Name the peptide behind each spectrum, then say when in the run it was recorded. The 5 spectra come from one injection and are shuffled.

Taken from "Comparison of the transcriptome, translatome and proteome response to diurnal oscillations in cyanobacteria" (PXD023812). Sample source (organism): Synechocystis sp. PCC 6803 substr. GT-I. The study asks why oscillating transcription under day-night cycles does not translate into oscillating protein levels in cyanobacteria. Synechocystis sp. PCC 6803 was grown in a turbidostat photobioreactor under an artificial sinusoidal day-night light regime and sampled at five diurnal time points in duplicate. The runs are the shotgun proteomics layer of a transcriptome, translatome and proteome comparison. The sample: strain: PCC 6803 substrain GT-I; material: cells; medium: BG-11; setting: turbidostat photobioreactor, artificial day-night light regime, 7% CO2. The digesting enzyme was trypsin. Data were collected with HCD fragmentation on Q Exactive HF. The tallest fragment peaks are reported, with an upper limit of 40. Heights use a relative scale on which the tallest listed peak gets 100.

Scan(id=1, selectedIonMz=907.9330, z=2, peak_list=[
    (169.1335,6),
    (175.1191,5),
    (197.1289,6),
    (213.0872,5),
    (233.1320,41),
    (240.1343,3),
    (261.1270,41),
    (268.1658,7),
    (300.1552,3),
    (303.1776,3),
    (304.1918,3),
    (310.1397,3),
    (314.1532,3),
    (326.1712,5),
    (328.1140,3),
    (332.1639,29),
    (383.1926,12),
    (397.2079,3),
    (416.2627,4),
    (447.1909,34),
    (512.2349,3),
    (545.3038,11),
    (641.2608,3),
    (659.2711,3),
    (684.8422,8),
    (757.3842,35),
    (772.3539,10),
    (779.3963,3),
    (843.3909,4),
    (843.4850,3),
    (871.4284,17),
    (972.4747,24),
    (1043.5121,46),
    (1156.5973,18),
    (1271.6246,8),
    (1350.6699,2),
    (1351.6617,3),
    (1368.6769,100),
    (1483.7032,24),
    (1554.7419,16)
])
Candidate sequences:
#1 M(ox)LADPDIATNPDELQR (confident)
Fragment annotation:
175.12 → y(1)
197.13 → b(2)-CH4SO
213.09 → int. DP
233.13 → a(2)
261.13 → b(2)
268.17 → b(3)-CH4SO
300.16 → int. LAD
303.18 → y(2)
314.15 → b(3)-H2O
326.17 → int. PDI
328.11 → int. DPD
332.16 → b(3)
383.19 → b(4)-CH4SO
397.21 → int. LADP
416.26 → y(3)
447.19 → b(4)
545.30 → y(4)
641.26 → b(6)-H2O
659.27 → b(6)
684.84 → y(12)²⁺
757.38 → y(6)
772.35 → b(7)
779.40 → b(8)-CH4SO
843.39 → b(8)
871.43 → y(7)
972.47 → y(8)
1043.51 → y(9)
1156.60 → y(10)
1271.62 → y(11)
1350.67 → y(12)-H2O
1351.66 → y(12)-NH3
1368.68 → y(12)
1483.70 → y(13)
1554.74 → y(14)
RT: 39.2 min

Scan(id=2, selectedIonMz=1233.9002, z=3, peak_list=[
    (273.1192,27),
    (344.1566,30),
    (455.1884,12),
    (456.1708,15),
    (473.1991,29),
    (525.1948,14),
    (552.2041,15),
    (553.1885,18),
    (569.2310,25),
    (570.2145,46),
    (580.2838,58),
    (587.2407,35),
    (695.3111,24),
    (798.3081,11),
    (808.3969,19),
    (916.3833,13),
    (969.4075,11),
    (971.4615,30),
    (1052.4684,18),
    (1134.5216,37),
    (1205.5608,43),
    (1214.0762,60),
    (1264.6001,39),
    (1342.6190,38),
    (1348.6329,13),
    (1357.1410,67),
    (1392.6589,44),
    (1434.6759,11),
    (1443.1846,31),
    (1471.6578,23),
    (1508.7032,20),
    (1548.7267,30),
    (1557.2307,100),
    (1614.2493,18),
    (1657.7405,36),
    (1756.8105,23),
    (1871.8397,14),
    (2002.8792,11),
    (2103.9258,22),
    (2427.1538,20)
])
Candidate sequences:
#1 TGNAENPMTAGQTPLLTMDVWEHAYYLDYQNR (confident)
Fragment annotation:
273.12 → b(3)
344.16 → b(4)
455.19 → b(5)-H2O
456.17 → b(5)-NH3
473.20 → b(5)
569.23 → b(6)-H2O
570.21 → b(6)-NH3
580.28 → y(4)
587.24 → b(6)
695.31 → y(5)
798.31 → b(8)-NH3
808.40 → y(6)
916.38 → b(9)
969.41 → b(10)-H2O
971.46 → y(7)
1052.47 → y(16)²⁺
1134.52 → y(8)
1205.56 → y(9)
1214.08 → y(19)²⁺
1264.60 → y(20)²⁺
1342.62 → y(10)
1348.63 → y(22)-NH3²⁺
1357.14 → y(22)²⁺
1392.66 → y(23)²⁺
1434.68 → y(24)-NH3²⁺
1443.18 → y(24)²⁺
1471.66 → y(11)
1508.70 → y(25)²⁺
1548.73 → y(26)-NH3²⁺
1557.23 → y(26)²⁺
1614.25 → y(27)²⁺
1657.74 → y(12)
1756.81 → y(13)
1871.84 → y(14)
2002.88 → y(15)
2103.93 → y(16)
2427.15 → y(19)
RT: 62.5 min

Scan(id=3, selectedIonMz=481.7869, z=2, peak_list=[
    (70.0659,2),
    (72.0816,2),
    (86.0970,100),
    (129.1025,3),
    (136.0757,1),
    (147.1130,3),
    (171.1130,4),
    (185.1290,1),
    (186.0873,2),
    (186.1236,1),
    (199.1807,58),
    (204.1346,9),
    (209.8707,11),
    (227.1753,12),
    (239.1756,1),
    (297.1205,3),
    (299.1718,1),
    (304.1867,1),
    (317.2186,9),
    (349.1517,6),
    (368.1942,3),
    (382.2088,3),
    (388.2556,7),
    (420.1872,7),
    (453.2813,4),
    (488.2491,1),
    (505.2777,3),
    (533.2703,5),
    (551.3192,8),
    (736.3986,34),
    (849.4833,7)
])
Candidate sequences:
#1 LLGQYALGK (confident)
Fragment annotation:
86.10 → imm L/I
129.10 → y(1)-H2O
136.08 → imm Y
147.11 → y(1)
171.11 → int. LG
185.13 → int. AL
186.09 → int. GQ
186.12 → y(2)-H2O
199.18 → a(2)
204.13 → y(2)
227.18 → b(2)
299.17 → int. LGQ
317.22 → y(3)
349.15 → int. GQY
388.26 → y(4)
420.19 → int. GQYA
551.32 → y(5)
736.40 → y(7)
849.48 → y(8)
RT: 36.4 min

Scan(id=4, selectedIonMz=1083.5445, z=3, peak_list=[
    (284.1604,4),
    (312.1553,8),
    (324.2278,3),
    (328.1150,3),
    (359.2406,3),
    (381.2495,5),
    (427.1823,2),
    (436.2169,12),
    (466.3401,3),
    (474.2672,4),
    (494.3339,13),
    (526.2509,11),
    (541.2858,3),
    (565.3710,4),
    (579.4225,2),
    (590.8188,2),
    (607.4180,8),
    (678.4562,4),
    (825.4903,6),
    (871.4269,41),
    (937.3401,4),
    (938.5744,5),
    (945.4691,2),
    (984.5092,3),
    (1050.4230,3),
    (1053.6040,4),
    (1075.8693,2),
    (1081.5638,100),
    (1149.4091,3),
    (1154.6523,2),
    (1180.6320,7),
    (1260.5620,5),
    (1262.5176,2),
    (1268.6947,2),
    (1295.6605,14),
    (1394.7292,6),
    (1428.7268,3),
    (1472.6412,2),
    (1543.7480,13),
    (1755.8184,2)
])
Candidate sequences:
#1 LGIPIIAM(ox)LDTNC(cam)DPDVVDVPIPANDDAIR (confident)
Fragment annotation:
312.16 → int. PDV
324.23 → int. IPI
328.12 → int. DPD
359.24 → y(3)
381.25 → b(4)
427.18 → int. DPDV
436.22 → y(8)²⁺
466.34 → a(5)
474.27 → y(4)
494.33 → b(5)
526.25 → int. PDVVD
541.29 → y(10)²⁺
579.42 → a(6)
590.82 → y(11)²⁺
607.42 → b(6)
678.46 → b(7)
825.49 → b(8)
871.43 → y(8)
938.57 → b(9)
984.51 → y(9)
1053.60 → b(10)
1081.56 → y(10)
1154.65 → b(11)
1180.63 → y(11)
1268.69 → b(12)
1295.66 → y(12)
1394.73 → y(13)
1428.73 → b(13)
1543.75 → b(14)
1755.82 → b(16)
RT: 69.4 min

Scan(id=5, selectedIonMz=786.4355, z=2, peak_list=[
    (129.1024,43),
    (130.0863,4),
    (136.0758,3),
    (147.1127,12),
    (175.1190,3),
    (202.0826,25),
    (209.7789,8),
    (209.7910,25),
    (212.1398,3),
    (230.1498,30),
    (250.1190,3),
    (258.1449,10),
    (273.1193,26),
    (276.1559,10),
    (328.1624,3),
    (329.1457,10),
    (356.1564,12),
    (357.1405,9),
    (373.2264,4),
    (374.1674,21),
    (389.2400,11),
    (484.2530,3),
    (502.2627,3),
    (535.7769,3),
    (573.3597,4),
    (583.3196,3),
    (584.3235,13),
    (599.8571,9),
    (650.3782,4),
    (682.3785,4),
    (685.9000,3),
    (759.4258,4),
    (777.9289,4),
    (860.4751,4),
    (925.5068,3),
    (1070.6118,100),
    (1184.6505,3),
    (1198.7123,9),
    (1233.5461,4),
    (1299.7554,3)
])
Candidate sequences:
#1 SNATKPLTGEALLEK (confident)
Fragment annotation:
129.10 → y(1)-H2O
130.09 → y(1)-NH3
147.11 → y(1)
202.08 → b(2)
212.14 → int. TK-H2O
230.15 → int. TK
258.14 → y(2)-H2O
273.12 → b(3)
276.16 → y(2)
356.16 → b(4)-H2O
357.14 → b(4)-NH3
374.17 → b(4)
389.24 → y(3)
484.25 → b(5)-H2O
502.26 → b(5)
535.78 → b(11)²⁺
573.36 → y(5)
583.32 → b(12)-H2O²⁺
599.86 → y(11)²⁺
650.38 → y(12)²⁺
685.90 → y(13)²⁺
759.43 → y(7)
777.93 → precursor-NH3²⁺
860.48 → y(8)
1070.61 → y(10)
1198.71 → y(11)
1299.76 → y(12)
RT: 30.9 min